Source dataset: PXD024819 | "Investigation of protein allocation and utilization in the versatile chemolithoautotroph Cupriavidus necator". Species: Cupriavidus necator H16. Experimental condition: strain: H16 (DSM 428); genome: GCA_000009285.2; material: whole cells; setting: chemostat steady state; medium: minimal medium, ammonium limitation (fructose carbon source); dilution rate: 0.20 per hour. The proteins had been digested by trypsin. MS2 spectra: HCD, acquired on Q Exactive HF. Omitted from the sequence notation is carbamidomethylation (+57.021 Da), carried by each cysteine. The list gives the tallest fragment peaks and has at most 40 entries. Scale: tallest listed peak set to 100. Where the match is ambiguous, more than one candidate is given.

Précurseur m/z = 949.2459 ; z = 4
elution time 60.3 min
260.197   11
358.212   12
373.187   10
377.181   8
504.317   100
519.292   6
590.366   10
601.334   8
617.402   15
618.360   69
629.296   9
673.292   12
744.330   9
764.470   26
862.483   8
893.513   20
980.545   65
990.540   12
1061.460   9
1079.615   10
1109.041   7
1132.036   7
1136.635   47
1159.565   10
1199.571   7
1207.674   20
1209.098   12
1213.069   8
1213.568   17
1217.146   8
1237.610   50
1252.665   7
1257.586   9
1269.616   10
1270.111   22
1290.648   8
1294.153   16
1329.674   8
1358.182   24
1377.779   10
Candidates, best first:
#1 KINYVPFQGGGEASASIM[Oxidation]GGHVTVGIAGVSEFLPFIK (prob. 99%)
PTMs: oxidation on M18
Molecular formula: C174H269N43O50S
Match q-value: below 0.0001
Source protein: Probable extra-cytoplasmic solute receptor,putative component of transport system, tripartite tricarboxylate transport (TTT) family (H16_A3718, Q0K5E7)
Residues: 182-218
Precursor neutral mass: 3792.954 Da
Assigned peaks: [(260.197, "y2"), (358.212, "b6²⁺"), (373.187, "internal PFQ"), (377.181, "internal NYV"), (504.317, "y4"), (519.292, "b4"), (590.366, "a5"), (601.334, "b5-NH3"), (617.402, "y5"), (618.360, "b5"), (764.470, "y6"), (862.483, "b7"), (893.513, "y7"), (980.545, "y8"), (990.540, "b8"), (1079.615, "y9"), (1109.041, "b22²⁺"), (1136.635, "y10"), (1159.565, "b23²⁺"), (1207.674, "y11"), (1209.098, "b24²⁺"), (1217.146, "y24²⁺"), (1237.610, "b25²⁺"), (1252.665, "y25²⁺"), (1290.648, "b12"), (1294.153, "b26²⁺"), (1329.674, "b27²⁺"), (1358.182, "b28²⁺"), (1377.779, "y13")]